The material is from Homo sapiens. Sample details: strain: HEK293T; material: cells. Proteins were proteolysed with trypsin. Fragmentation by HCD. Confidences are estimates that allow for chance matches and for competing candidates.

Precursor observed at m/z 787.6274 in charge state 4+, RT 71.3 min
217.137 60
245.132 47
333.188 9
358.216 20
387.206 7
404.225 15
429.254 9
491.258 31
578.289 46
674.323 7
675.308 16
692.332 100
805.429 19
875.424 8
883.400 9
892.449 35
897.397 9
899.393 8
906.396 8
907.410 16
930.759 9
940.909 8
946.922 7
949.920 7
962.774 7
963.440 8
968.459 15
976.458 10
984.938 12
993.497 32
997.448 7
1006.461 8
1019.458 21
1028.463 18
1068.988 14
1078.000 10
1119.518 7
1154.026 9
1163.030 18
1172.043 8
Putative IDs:
- MLLAAGSAASGNNHRDDDTASVTSLNSSATGR (prob. 90%)
Calculated monoisotopic mass: 3146.4647 Da; Mass error: +5.0 ppm; Matched intensity: 82%; From protein: Transcription initiation factor TFIID subunit 1 (TAF1, P21675); Protein positions: 1153-1184; Observed mass: 3146.480 Da; Residues the ladder does not order: M1-L2, G6-A20, T30-R32
Marked peaks: 333.188 is y3, 404.225 is y4, 491.258 is y5, 578.289 is y6, 692.332 is y7, 892.449 is y9, 993.497 is y10, 883.400 is y27 3+, 930.759 is y29 3+, 968.459 is y30 3+, 245.132 is b2, 358.216 is b3, 429.254 is b4, 984.938 is b20 2+, 1028.463 is b21 2+, 1078.000 is b22 2+, 1172.043 is b24 2+, 674.323 is y7-H2O, 675.308 is y7-NH3, 875.424 is y9-NH3, 940.909 is b19-NH3 2+, 1019.458 is b21-H2O 2+, 1068.988 is b22-H2O 2+, 1119.518 is b23-H2O 2+, 1163.030 is b24-H2O 2+, 217.137 is a2